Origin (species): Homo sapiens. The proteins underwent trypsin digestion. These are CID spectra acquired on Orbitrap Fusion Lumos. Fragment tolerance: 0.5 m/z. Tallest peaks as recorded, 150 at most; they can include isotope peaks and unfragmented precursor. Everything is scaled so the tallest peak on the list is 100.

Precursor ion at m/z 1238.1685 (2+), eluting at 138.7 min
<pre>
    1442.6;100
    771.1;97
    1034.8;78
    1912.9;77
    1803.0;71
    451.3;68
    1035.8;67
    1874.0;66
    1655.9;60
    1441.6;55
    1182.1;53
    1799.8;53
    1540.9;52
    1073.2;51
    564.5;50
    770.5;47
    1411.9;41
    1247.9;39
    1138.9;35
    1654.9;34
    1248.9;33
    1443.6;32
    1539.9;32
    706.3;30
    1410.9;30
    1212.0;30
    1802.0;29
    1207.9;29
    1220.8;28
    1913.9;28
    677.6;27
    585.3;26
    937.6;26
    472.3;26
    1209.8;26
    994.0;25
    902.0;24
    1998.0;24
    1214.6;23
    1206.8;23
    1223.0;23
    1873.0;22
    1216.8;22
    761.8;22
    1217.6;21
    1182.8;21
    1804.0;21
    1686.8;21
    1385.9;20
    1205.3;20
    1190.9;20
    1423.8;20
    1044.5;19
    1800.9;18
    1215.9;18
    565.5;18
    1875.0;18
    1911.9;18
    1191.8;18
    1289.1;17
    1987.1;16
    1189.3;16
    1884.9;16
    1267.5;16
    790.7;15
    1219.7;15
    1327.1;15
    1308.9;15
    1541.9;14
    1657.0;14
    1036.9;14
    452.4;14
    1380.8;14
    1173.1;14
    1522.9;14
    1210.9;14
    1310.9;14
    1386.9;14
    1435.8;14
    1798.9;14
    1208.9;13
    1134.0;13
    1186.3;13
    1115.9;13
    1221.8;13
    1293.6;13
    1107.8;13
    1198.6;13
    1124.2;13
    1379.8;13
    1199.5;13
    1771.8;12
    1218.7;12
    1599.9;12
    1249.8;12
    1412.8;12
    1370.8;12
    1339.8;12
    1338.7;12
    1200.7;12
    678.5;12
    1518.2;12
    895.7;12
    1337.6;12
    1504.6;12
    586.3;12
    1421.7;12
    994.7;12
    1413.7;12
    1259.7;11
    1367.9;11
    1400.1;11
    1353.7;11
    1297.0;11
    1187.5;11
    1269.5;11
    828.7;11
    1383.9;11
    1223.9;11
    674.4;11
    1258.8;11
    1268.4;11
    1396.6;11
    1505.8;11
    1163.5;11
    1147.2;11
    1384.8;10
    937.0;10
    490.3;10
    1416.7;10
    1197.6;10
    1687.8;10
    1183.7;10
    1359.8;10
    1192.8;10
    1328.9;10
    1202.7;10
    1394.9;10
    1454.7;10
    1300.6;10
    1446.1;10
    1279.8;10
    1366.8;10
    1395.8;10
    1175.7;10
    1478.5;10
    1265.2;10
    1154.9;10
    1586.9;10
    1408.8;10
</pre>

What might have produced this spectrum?
(+42.01)-ASMGTLAFDEYGRPFLIIK(+304.21) [99%]

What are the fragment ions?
[(451.3, "y1"), (452.4, "y1 isotope"), (472.3, "b5-H2O"), (490.3, "b5"), (564.5, "y2"), (565.5, "y2 isotope"), (585.3, "b6-H2O"), (586.3, "b6-H2O isotope"), (674.4, "b7"), (677.6, "y3"), (678.5, "y3 isotope"), (770.5, "y10++"), (790.7, "y4"), (937.0, "y13++"), (937.6, "y5"), (1034.8, "y6"), (1182.1, "y18++"), (1190.9, "y7"), (1191.8, "y7 isotope"), (1247.9, "y8"), (1248.9, "y8 isotope"), (1410.9, "y9"), (1441.6, "b13"), (1522.9, "y10-NH3"), (1539.9, "y10"), (1654.9, "y11"), (1798.9, "b16"), (1802.0, "y12"), (1873.0, "y13"), (1911.9, "b17")]

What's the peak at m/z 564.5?
Ion: y2. m/z: 564.5. Corresponds to the last 2 residues (IK), charge 1+.

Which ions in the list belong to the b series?
b5, b7, b13, b16 and b17.

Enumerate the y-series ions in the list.
y1, y2, y3, y4, y5, y6, y7, y8, y9, y10, y11, y12, y13 and y18.

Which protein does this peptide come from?
T-complex protein 1 subunit epsilon (CCT5, P48643), residues 2 to 20.